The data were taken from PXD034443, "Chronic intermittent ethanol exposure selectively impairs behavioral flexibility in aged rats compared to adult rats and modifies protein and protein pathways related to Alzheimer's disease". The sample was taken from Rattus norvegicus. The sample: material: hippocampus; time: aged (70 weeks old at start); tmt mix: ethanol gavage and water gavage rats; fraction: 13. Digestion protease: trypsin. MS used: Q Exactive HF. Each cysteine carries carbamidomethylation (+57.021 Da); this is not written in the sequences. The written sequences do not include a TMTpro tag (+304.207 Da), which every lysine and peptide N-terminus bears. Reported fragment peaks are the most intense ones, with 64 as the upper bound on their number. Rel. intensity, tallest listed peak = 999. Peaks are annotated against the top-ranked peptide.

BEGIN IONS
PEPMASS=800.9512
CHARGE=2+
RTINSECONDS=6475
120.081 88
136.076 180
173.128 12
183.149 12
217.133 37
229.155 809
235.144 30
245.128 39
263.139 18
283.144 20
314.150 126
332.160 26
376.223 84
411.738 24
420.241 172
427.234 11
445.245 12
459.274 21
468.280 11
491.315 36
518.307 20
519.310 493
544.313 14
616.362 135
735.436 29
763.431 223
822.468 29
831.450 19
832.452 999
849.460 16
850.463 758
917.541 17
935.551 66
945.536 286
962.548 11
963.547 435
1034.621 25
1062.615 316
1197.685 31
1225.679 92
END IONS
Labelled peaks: y2 +PL = 229.155; y3 +F = 376.223; b1 +D = 420.241; b2 +V = 519.310; b3 +P = 616.362; b4 +F = 763.431; b5 +S = 850.463; b6 +I = 963.547; b7 +V = 1062.615; b8 +Y = 1225.679; b5-H2O = 832.452; b6-H2O = 945.536; a2 = 491.315; a4 = 735.436; a5 = 822.468; a6 = 935.551; a7 = 1034.621; a8 = 1197.685; PF-CO internal = 217.133; VY-CO internal = 235.144; PF internal = 245.128; VY internal = 263.139; PFS-H2O internal = 314.150; PFS internal = 332.160; PFSI internal = 445.245; PFSIV internal = 544.313; F immonium = 120.081; Y immonium = 136.076
Call: DVPFSIVYFPL - 0.99
Modifications: only the fixed ones
Backbone bonds with an ion: 9 of 10
Organism: Rattus norvegicus
Measured neutral mass: 1599.888 Da
Cleavage: one end was not made by the enzyme
Residues whose order the peaks leave open: P10-L11